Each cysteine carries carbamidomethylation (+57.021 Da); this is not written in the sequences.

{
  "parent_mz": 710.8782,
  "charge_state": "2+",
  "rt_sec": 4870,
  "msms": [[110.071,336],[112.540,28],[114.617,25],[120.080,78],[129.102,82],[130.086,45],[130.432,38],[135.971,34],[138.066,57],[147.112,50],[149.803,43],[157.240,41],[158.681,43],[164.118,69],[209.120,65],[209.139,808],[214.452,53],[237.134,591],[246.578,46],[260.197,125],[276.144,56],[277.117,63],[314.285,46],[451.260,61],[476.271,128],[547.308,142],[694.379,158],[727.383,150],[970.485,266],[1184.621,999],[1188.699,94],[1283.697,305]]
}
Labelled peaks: 147.112 y1 +K, 260.197 y2 +L, 476.271 y4 +SE, 547.308 y5 +A, 694.379 y6 +F, 970.485 y8 +FE, 1184.621 y10 +TL, 1283.697 y11 +V, 237.134 b2 +HV, 451.260 b4 +TL, 727.383 b6 +FE, 129.102 y1-H2O, 130.086 y1-NH3, 209.139 a2, 277.117 internal-FE, 110.071 imm H, 120.080 imm F
Candidate sequences:
* HVTLFEFASELK, 99%
Elemental formula: C67H101N15O19 | Calculated mass: 1419.7398 Da | Mass error: +1.4 ppm | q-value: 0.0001 | Protein's organism: Staphylococcus aureus | Specificity: one end was not made by the enzyme

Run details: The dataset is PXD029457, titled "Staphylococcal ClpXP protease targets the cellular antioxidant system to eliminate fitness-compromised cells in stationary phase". Sample: Staphylococcus aureus. The digestion used trypsin. Mass spectrometer used: Orbitrap Fusion Lumos.